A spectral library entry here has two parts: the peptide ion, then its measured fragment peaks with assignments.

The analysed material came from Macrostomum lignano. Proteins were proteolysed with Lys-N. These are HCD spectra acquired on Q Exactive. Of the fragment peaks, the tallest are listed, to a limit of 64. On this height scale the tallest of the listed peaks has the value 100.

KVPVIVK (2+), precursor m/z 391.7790
101.108 = 3% a1+; 102.056 = 1%; 110.072 = 7%; 112.088 = 1%; 115.087 = 2%;
116.071 = 8%; 120.081 = 7%; 129.103 = 100% y1-H2O+; 130.087 = 8% y1-NH3+; 136.076 = 4%;
141.103 = 1%; 143.118 = 1%; 147.113 = 14% y1+; 149.024 = 3%; 156.077 = 1%;
166.087 = 1%; 169.134 = 11% VP-CO internal; 175.119 = 3%; 183.149 = 17%; 185.165 = 3% VI-CO internal;
197.129 = 32% VP internal; 200.176 = 2% a2+; 210.161 = 4% b2-H2O+; 211.145 = 4% b2-NH3+; 213.160 = 3% VI internal;
228.171 = 6% b2+; 246.182 = 12% y2+; 278.197 = 7% y5++; 296.197 = 3% VPV internal; 310.213 = 33% b6-NH3++;
319.731 = 1%; 359.266 = 12% y3+; 381.287 = 7%; 383.266 = 1% p-NH3++; 407.266 = 1% b4-NH3+;
409.282 = 12% VPVI internal; 424.292 = 1% b4+; 458.334 = 3% y4+; 509.383 = 1% a5+; 520.353 = 1% b5-NH3+;
537.377 = 2% b5+; 555.388 = 38% y5+; 654.456 = 4% y6+; 664.442 = 1%
Assignment confidence: confident

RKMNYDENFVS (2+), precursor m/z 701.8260
101.072 = 5%; 102.056 = 16% immonium E; 103.055 = 4%; 104.053 = 6% immonium M; 110.072 = 15%;
112.087 = 11% immonium R-NH3; 115.087 = 4%; 116.071 = 12%; 120.081 = 100% immonium F; 129.066 = 4%;
129.103 = 40%; 130.050 = 5%; 132.077 = 4%; 133.061 = 6%; 136.076 = 55% immonium Y;
147.077 = 4%; 157.108 = 4%; 169.097 = 4%; 175.119 = 4%; 178.054 = 31%;
185.092 = 4%; 187.108 = 7% y2-H2O+; 201.124 = 4%; 205.119 = 15% y2+; 210.026 = 16%;
211.373 = 5%; 217.082 = 6% DE-CO internal; 219.150 = 16% FV-CO internal; 226.083 = 7% EN-H2O internal; 234.124 = 13% NF-CO internal;
244.093 = 11% EN internal; 245.077 = 11% DE internal; 247.144 = 8% FV internal; 250.119 = 6% NY-CO internal; 262.119 = 6% NF internal;
278.113 = 5% NY internal; 279.098 = 8% YD internal; 359.120 = 6% DEN internal; 404.693 = 14% b6++; 431.716 = 5%;
455.717 = 13%; 469.214 = 7% b7++; 503.725 = 4%; 509.210 = 5%; 517.723 = 12% b8-NH3++;
520.238 = 6%; 526.236 = 20% b8++; 530.288 = 7% b4+; 553.260 = 4%; 568.749 = 5%;
577.260 = 21% y5-H2O+; 582.746 = 4%; 585.773 = 25%; 591.258 = 9% b9-NH3++; 599.770 = 15% b9++;
626.793 = 7%; 665.357 = 5% a5+; 693.353 = 5% b5+; 808.378 = 20% b6+; 937.423 = 9% b7+;
1034.438 = 5% b8-NH3+; 1051.465 = 24% b8+; 1170.538 = 16% a9+; 1198.533 = 12% b9+
Assignment confidence: confident